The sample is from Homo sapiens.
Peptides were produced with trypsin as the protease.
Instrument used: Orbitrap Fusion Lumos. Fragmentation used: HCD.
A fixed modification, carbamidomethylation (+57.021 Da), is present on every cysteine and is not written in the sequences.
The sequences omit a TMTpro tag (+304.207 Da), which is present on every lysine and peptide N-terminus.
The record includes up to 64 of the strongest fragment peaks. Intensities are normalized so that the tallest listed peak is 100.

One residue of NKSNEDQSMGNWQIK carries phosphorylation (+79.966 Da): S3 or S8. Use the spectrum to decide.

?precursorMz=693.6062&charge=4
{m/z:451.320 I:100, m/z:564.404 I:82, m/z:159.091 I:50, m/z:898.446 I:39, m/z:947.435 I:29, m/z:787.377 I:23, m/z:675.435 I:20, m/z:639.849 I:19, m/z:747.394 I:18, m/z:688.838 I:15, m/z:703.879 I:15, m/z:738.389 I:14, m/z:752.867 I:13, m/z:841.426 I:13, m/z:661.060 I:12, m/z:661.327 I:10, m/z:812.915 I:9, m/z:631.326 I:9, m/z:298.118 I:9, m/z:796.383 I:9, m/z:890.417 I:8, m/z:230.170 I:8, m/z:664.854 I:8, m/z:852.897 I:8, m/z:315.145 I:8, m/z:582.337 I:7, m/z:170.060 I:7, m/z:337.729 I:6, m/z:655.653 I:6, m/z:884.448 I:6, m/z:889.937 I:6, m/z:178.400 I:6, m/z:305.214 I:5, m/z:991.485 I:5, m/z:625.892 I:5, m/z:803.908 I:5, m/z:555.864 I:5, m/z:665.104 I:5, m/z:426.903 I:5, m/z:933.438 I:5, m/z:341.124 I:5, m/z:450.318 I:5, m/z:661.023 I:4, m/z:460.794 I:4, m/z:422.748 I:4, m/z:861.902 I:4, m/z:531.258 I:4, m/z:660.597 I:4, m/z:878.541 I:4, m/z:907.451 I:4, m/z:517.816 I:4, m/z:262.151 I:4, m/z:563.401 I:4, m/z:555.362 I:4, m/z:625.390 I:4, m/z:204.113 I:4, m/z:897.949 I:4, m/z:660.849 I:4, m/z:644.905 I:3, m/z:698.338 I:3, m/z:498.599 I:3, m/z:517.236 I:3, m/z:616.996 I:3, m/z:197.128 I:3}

The site is S3: NKS[Phospho]NEDQSMGNWQIK. Looking at b5²⁺ at 631.326, b6²⁺ at 688.838 and b7²⁺ at 752.867, the match is with S3, not with S8.

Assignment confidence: confident
Peak labels: [(451.32, "y1"), (564.40, "y2"), (878.54, "y4"), (631.33, "b5²⁺"), (688.84, "b6²⁺"), (752.87, "b7²⁺"), (796.38, "b8²⁺"), (861.90, "b9²⁺"), (890.42, "b10²⁺"), (947.44, "b11²⁺"), (675.44, "y3-NH3"), (460.79, "b3-H3PO4²⁺"), (517.82, "b4-H3PO4²⁺"), (582.34, "b5-H3PO4²⁺"), (639.85, "b6-H3PO4²⁺"), (703.88, "b7-H3PO4²⁺"), (747.39, "b8-H3PO4²⁺"), (787.38, "b8-H2O²⁺"), (812.92, "b9-H3PO4²⁺"), (852.90, "b9-H2O²⁺"), (841.43, "b10-H3PO4²⁺"), (898.45, "b11-H3PO4²⁺"), (991.49, "b12-H3PO4²⁺"), (315.15, "int WQ"), (159.09, "Imm-W"), (305.21, "tag ion")]